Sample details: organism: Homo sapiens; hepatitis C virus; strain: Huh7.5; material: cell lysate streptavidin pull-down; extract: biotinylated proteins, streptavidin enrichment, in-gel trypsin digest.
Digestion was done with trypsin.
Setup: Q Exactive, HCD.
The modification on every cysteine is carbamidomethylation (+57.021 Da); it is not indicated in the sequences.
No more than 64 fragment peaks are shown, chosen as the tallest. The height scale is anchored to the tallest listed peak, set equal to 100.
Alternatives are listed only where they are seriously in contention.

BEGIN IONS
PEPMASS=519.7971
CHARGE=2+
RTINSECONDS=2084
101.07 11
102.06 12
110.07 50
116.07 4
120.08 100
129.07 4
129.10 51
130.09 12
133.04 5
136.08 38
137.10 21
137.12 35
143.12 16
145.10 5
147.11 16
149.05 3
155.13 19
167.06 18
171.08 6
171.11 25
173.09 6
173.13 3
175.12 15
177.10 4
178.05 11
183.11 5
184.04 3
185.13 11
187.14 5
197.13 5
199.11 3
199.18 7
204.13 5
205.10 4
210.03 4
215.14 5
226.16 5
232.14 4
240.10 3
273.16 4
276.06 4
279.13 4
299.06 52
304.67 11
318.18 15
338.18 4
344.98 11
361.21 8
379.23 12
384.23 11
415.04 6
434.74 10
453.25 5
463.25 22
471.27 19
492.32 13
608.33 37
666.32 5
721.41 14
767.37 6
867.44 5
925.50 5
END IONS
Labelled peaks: 120.08: imm. F; 110.07: imm. H; 608.33: y6; 137.12: y1-H2O; 171.11: b2; 463.25: y9^2+; 471.27: y5; 155.13: y1; 143.12: a2; 318.18: b3; 721.41: y7; 384.23: y4; 304.67: y6^2+; 434.74: y8^2+; 361.21: y7^2+; 173.09: int. TA; 226.16: y2; 925.50: y9; 145.10: int. TA-CO; 453.25: y5-H2O; 338.18: int. LHS; 177.10: int. GF-CO; 205.10: int. GF
Assignment: LGFLHSGTAK[Label:13C(6)15N(2)]
Conf.: near certain, 99%
Calculated mass: 1037.5749 Da | Precursor mass error: +4.5 ppm | Intensity explained: 51% | Bond coverage: 8 of 9 | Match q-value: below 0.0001 | Precursor neutral mass: 1037.580 Da | Residues the ladder does not order: G7-T8